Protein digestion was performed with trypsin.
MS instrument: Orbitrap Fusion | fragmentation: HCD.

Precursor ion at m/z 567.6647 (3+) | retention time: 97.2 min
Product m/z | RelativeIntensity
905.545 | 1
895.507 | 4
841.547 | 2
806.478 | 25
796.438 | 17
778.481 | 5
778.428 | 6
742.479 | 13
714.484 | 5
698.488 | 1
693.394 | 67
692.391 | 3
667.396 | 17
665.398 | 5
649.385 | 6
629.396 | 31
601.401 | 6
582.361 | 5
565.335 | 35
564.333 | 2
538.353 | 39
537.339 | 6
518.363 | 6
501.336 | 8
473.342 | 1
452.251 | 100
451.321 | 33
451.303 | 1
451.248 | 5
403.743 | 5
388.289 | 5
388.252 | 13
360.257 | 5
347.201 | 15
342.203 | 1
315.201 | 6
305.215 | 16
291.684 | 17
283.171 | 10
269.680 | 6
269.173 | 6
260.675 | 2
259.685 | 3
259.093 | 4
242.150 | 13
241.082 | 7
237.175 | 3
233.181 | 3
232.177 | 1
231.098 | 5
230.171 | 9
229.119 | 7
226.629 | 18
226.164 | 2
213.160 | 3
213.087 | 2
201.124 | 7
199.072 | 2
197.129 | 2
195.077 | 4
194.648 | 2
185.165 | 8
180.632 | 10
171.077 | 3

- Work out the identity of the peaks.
  y_1 +K(+304.21) at 451.321 | y_1 2+ at 226.164 | y_2 +S at 538.353 | y_2 2+ at 269.680 | y_3 +E at 667.396 | y_4 +E at 796.438 | y_5 +V at 895.507 | b_1 +(+304.21)-M(+15.99) at 452.251 | b_2 +L at 565.335 | b_3 +Q at 693.394 | b_4 +L at 806.478 | b_5 +V at 905.545 | y_2-H2O 2+ at 260.675 | y_3-H2O at 649.385 | y_4-H2O at 778.428 | b_2-CH4SO at 501.336 | b_3-CH4SO at 629.396 | b_4-CH4SO at 742.479 | b_5-CH4SO at 841.547 | a_2 at 537.339 | a_3 at 665.398 | a_4 at 778.481 | internal LV-CO at 185.165 | internal VE-CO at 201.124 | internal LV at 213.160 | internal VE at 229.119 | internal EE-CO at 231.098 | internal EE-H2O at 241.082 | internal LQ at 242.150 | internal EE at 259.093 | internal LVE at 342.203 | intact tag at 305.215

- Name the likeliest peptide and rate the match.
  (+304.21)-M(+15.99)LQLVEESK(+304.21)
Posterior probability: 99%
Next best: nothing close

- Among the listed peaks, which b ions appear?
  b1, b2, b3, b4 and b5.

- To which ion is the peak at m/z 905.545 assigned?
  m/z 905.545, ion b_5, the first 5 residues (MLQLV), charge 1+.

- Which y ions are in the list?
  y1, y2, y3, y4 and y5.